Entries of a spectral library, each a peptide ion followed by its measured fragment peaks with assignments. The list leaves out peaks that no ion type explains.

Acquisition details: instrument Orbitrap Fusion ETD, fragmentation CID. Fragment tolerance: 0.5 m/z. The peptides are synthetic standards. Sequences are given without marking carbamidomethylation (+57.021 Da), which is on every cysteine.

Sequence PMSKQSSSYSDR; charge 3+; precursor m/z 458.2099
	175.11 = 7 "y1+"
	201.10 = 14 "a2+"
	229.08 = 8 "b2+"
	316.13 = 4 "b3+"
	330.33 = 4 "b6++"
	377.18 = 18 "y3+"
	378.17 = 4 "y3+ M+1"
	529.46 = 6 "y9++"
	540.25 = 18 "y4+"
	541.21 = 5 "y4+ M+1"
	544.37 = 15 "a5+"
	563.99 = 16 "y10-H2O++"
	572.93 = 100 "y10++"
	599.90 = 19 "b11++"
	627.27 = 22 "y5+"
	628.30 = 8 "y5+ M+1"
	638.48 = 60 "y11++"
	714.33 = 8 "y6+"
	801.36 = 8 "y7+"
	929.36 = 6 "y8+"
Posterior probability: 99%

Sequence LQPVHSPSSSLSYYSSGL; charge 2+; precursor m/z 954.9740
	363.17 = 8 "y4+"
	526.19 = 16 "y5+"
	662.36 = 11 "b6+"
	689.28 = 12 "y6+"
	776.41 = 14 "y7+"
	817.51 = 12 "b15++"
	825.50 = 13 "y16-H2O++"
	834.33 = 100 "y16++"
	846.56 = 8 "b8+"
	861.02 = 19 "b16++"
	889.44 = 26 "y8+"
	945.72 = 38 "prec-H2O++"
	1020.46 = 9 "b10+"
	1115.57 = 13 "b11-H2O+"
	1133.58 = 34 "b11+"
	1202.57 = 10 "b12-H2O+"
	1220.58 = 23 "b12+"
	1221.57 = 7 "b12+ M+1"
	1247.60 = 12 "y12+"
	1334.59 = 8 "y13+"
	1365.71 = 8 "b13-H2O+"
	1383.67 = 41 "b13+"
	1384.68 = 9 "b13+ M+1"
	1471.72 = 9 "y14+"
	1546.70 = 34 "b14+"
	1547.69 = 9 "b14+ M+1"
	1667.78 = 40 "y16+"
	1668.80 = 11 "y16+ M+1"
Posterior probability: 99%